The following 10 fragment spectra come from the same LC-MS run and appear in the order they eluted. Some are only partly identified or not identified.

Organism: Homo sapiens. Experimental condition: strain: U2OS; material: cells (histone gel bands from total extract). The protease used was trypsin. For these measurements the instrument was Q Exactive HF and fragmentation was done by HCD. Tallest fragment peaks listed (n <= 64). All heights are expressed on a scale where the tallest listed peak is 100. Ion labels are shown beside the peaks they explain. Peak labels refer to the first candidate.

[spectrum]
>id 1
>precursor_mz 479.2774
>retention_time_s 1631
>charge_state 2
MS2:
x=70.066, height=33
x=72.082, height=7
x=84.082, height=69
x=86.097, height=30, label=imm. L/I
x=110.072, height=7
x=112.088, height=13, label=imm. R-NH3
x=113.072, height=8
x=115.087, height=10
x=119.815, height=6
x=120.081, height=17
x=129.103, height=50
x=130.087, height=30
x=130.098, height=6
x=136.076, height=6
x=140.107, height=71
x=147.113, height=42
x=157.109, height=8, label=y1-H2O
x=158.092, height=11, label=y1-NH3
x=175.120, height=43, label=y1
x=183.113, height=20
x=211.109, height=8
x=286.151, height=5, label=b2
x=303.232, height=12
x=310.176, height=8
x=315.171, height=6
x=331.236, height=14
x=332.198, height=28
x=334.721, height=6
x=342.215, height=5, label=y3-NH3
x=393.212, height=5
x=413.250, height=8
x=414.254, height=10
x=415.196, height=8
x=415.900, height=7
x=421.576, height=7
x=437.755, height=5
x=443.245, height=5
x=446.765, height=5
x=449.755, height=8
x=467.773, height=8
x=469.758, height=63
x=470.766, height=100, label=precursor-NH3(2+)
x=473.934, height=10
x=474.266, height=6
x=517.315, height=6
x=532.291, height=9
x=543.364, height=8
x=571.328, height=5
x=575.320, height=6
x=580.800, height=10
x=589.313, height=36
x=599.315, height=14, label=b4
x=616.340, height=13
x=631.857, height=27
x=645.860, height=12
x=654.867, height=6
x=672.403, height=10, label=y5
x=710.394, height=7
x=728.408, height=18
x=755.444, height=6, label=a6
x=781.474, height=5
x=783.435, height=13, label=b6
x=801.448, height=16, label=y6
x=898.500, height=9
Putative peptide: REK[Propionyl]ELAR
Assignment confidence: outside chance
Competing matches: REK[Propionyl]EIAR [outside chance]
These differ only by I and L, which have the same mass.

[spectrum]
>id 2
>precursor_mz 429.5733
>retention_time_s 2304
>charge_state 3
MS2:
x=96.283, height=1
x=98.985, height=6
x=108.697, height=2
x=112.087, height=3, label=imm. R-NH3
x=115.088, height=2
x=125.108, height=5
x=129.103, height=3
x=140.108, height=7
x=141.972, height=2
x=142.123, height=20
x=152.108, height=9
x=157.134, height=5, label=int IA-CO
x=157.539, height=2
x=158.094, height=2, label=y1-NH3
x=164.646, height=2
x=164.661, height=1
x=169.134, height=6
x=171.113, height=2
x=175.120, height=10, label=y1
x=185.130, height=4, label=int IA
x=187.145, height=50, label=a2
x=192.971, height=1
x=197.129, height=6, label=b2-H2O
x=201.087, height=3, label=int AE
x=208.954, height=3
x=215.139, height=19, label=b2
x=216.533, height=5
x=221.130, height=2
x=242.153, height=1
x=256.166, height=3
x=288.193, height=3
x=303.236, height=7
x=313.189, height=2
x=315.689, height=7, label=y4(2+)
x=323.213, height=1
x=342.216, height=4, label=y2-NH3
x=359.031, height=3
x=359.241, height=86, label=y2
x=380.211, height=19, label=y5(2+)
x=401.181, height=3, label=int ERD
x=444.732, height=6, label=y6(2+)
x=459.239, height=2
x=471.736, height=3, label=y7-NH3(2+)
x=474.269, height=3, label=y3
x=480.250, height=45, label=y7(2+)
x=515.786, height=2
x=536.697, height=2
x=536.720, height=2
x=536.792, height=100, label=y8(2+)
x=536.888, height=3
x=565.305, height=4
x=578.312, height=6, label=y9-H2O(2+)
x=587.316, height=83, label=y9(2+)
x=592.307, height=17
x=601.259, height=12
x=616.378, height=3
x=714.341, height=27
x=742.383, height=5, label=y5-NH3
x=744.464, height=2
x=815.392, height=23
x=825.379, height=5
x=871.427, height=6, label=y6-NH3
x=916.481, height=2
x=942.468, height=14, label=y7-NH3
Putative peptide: LTIAEERDK[Propionyl]R
Assignment confidence: probable
Competing matches: none found
Calculated monoisotopic mass: 1285.6990 Da
Intensity explained: 70%
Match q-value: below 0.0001
Order not shown by the fragments: none

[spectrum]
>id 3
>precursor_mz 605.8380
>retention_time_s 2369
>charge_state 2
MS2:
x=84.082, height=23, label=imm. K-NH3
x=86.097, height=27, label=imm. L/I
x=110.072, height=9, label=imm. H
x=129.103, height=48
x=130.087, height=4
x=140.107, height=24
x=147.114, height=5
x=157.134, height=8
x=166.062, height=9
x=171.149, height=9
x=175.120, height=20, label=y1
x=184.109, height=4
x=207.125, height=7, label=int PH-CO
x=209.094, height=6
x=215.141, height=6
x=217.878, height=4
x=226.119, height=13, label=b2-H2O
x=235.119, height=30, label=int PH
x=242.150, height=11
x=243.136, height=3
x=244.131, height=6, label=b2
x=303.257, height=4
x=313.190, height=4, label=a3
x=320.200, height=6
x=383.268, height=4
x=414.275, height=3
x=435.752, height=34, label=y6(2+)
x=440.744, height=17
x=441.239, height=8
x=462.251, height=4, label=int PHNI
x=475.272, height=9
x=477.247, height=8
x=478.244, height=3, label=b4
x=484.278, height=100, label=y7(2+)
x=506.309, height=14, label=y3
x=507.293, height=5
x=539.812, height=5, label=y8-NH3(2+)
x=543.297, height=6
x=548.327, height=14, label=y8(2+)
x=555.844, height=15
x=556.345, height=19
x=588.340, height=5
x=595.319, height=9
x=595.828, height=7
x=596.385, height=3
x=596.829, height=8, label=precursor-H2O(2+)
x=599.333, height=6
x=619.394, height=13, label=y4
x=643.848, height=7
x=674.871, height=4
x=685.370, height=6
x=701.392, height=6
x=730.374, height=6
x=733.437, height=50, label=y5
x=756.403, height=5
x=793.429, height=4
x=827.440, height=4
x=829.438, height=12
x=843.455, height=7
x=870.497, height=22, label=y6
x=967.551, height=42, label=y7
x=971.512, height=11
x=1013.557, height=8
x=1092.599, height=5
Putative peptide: DKPHNIFK[Propionyl]R
Assignment confidence: probable
Competing matches: none found
Calculated monoisotopic mass: 1209.6618 Da
Intensity explained: 55%
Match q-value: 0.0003
From protein: DnaJ homolog subfamily B member 1 (DNAJB1, P25685)
Position in protein: 241-249
Order not shown by the fragments: F7-K8

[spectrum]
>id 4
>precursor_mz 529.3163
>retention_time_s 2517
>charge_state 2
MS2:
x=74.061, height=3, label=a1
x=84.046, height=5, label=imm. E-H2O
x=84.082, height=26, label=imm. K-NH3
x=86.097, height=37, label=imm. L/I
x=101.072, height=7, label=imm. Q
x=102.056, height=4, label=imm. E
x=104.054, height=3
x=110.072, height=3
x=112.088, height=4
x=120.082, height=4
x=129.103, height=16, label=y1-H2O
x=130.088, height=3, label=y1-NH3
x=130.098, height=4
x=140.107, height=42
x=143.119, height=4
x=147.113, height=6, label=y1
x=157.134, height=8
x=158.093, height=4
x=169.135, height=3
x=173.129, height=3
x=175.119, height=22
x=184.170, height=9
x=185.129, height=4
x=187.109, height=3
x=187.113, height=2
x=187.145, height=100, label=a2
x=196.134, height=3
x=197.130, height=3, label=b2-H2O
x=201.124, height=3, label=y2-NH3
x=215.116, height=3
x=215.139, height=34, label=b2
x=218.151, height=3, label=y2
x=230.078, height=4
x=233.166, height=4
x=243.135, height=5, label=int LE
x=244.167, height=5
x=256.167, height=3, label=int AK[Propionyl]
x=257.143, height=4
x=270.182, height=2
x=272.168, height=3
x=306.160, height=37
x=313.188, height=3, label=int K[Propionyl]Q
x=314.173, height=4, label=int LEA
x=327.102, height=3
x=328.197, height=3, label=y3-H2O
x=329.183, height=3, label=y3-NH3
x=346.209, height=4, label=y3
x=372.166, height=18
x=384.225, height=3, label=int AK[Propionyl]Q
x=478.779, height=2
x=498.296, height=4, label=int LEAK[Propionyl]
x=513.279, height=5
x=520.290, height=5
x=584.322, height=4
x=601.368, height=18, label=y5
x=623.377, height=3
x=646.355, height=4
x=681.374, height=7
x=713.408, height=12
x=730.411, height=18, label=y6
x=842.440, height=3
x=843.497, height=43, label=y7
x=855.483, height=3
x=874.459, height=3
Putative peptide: TILEAK[Propionyl]QAK
Assignment confidence: probable
Competing matches: none found
Calculated monoisotopic mass: 1056.6179 Da
Intensity explained: 58%
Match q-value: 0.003
From protein: Renin receptor (ATP6AP2, O75787)
Position in protein: 279-287
Order not shown by the fragments: T1-I2, A5-K6

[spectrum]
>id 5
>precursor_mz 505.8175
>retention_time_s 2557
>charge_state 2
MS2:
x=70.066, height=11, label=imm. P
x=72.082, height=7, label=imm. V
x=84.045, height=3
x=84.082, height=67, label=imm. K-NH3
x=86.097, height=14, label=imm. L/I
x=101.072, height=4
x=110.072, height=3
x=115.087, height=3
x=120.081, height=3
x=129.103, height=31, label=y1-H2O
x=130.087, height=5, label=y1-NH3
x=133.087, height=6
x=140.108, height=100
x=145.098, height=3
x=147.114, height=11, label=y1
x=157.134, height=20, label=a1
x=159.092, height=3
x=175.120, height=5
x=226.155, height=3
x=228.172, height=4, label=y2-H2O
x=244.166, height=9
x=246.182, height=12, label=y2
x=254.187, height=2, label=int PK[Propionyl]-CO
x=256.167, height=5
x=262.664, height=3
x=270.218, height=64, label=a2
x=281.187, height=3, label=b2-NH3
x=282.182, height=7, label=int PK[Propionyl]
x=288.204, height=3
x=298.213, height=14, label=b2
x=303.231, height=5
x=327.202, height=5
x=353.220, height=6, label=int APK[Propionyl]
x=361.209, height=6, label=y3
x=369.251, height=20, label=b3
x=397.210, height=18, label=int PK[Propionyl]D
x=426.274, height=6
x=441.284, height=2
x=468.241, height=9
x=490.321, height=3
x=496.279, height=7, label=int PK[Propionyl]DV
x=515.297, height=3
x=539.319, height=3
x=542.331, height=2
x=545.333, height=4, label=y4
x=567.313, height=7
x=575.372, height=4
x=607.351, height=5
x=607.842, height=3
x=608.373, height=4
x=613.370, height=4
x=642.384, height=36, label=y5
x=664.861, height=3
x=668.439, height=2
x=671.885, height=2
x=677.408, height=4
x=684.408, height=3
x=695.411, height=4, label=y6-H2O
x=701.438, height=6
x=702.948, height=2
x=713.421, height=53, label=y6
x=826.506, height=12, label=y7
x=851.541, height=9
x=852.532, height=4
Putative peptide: K[Propionyl]LAPK[Propionyl]DVK
Assignment confidence: probable
Competing matches: none found
Calculated monoisotopic mass: 1009.6172 Da
Intensity explained: 63%
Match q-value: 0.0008
From protein: Alpha-centractin (ACTR1A, P61163)
Position in protein: 320-327
Order not shown by the fragments: none

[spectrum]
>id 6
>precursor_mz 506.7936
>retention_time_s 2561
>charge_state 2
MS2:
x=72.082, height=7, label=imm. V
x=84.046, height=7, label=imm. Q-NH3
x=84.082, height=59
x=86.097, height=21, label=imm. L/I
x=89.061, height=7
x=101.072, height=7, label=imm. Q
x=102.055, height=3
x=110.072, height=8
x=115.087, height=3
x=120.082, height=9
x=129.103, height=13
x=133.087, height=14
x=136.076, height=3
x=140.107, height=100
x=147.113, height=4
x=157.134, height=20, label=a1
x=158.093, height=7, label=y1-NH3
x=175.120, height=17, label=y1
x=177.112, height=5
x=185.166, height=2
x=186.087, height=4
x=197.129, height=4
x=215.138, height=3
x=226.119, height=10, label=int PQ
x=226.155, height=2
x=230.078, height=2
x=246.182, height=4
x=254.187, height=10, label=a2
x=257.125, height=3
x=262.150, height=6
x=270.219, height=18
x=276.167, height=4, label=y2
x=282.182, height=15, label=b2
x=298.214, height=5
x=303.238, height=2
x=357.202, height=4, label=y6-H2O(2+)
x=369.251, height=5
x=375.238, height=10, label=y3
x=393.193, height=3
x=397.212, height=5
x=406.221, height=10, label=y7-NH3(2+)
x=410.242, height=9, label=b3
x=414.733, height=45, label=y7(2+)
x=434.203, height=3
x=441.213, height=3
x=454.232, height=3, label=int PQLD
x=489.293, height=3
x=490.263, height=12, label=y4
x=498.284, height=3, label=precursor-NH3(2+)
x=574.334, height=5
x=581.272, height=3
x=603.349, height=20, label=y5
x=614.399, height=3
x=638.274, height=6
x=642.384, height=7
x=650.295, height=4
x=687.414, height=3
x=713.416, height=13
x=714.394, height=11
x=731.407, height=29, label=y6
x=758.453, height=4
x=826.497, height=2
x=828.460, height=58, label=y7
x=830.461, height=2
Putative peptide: K[Propionyl]PQLDVTR
Assignment confidence: probable
Competing matches: none found
Calculated monoisotopic mass: 1011.5713 Da
Intensity explained: 47%
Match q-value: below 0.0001
From protein: Ribosome biogenesis regulatory protein homolog (RRS1, Q15050)
Position in protein: 279-286
Order not shown by the fragments: none

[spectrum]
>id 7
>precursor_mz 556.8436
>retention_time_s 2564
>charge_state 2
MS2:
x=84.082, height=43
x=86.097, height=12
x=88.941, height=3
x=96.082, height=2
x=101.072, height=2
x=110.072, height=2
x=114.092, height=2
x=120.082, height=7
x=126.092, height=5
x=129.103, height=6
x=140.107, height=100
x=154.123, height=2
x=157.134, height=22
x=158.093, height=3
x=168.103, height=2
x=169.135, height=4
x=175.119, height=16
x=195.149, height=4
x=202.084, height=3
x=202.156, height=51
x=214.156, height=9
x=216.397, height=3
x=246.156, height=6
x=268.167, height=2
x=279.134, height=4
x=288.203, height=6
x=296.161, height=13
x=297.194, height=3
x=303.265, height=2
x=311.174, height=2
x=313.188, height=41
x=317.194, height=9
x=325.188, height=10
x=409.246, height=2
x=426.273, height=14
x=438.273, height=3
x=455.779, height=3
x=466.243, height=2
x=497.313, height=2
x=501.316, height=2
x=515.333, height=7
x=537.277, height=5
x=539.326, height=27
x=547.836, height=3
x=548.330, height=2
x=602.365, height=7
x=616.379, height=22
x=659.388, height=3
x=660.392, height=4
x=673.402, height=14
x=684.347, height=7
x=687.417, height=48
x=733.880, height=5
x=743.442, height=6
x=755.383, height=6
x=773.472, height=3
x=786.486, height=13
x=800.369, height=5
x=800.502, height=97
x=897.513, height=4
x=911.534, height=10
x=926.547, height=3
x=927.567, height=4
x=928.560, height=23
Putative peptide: unknown

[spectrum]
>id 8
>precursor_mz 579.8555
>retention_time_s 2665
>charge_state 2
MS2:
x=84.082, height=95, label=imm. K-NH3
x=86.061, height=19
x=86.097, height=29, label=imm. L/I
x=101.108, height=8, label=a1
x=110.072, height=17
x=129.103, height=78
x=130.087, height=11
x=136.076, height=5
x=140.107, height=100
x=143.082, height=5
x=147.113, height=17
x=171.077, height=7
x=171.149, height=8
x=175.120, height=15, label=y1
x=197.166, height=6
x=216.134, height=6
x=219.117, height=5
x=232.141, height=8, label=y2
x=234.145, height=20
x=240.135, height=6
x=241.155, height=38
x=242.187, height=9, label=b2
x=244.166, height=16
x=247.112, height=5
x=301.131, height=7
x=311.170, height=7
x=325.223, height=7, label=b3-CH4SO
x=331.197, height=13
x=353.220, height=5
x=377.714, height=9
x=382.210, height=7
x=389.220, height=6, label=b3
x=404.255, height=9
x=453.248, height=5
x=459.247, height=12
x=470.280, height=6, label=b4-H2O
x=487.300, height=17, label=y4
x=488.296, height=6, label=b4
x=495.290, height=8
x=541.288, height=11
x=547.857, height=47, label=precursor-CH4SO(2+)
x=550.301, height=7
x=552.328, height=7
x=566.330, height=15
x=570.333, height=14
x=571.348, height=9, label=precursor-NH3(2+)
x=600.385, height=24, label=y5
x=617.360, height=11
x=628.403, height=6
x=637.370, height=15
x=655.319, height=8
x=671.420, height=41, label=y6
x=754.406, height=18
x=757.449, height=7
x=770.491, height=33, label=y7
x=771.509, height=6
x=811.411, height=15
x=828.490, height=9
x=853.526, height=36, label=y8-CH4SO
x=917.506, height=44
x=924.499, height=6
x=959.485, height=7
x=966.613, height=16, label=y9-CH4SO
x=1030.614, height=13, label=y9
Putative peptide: KLM[Oxidation]VALAK[Propionyl]GR
Assignment confidence: probable
Competing matches: none found
Calculated monoisotopic mass: 1157.6954 Da
Intensity explained: 39%
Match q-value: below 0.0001
Order not shown by the fragments: A7-K8

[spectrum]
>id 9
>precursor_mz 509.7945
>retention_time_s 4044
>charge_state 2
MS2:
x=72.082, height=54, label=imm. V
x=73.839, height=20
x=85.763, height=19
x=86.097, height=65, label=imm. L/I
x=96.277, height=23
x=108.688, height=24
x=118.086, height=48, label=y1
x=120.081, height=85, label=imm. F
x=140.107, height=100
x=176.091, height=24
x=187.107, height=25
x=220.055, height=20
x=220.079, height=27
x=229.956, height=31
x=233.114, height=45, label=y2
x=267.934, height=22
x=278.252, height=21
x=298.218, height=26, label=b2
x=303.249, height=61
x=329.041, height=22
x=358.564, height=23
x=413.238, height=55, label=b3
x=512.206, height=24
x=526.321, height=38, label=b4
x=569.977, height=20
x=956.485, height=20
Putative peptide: LK[Propionyl]DIIFDV
Assignment confidence: probable
Competing matches: none found
Calculated monoisotopic mass: 1017.5746 Da
Intensity explained: 44%
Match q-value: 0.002
From protein: RNA ligase 1 (RLIG1, Q8N999)
Position in protein: 318-325
Order not shown by the fragments: L1-K2, I5-F6

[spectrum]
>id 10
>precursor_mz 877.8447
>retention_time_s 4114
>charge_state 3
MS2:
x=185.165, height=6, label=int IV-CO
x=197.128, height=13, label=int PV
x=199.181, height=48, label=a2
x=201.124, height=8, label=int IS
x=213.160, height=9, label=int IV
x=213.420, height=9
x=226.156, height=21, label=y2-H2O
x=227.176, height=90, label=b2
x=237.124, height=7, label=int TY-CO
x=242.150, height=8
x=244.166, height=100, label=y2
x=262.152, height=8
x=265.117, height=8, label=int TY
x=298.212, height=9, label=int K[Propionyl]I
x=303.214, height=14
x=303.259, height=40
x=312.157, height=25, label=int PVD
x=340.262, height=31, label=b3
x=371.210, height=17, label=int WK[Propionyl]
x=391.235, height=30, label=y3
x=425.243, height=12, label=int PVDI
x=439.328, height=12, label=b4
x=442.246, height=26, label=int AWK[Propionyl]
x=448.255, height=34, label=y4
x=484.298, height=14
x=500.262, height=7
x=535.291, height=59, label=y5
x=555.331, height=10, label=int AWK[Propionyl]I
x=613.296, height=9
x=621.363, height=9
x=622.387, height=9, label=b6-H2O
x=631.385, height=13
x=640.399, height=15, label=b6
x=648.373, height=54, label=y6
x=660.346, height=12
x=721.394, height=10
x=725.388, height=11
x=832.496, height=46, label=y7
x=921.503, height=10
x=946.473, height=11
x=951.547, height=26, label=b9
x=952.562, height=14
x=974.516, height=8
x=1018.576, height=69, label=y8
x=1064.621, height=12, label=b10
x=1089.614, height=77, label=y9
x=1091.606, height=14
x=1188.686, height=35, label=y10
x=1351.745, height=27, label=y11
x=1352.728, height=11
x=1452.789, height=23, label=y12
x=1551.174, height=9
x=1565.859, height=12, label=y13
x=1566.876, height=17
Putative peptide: LLIVSNPVDILTYVAWK[Propionyl]ISGFPK selected as M+2
Assignment confidence: probable
Competing matches: none found
Calculated monoisotopic mass: 2628.4931 Da
Intensity explained: 79%
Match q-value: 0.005
From protein: L-lactate dehydrogenase A chain (LDHA, P00338)
Position in protein: 133-155
Order not shown by the fragments: S5-N6, P7-D9, P22-K23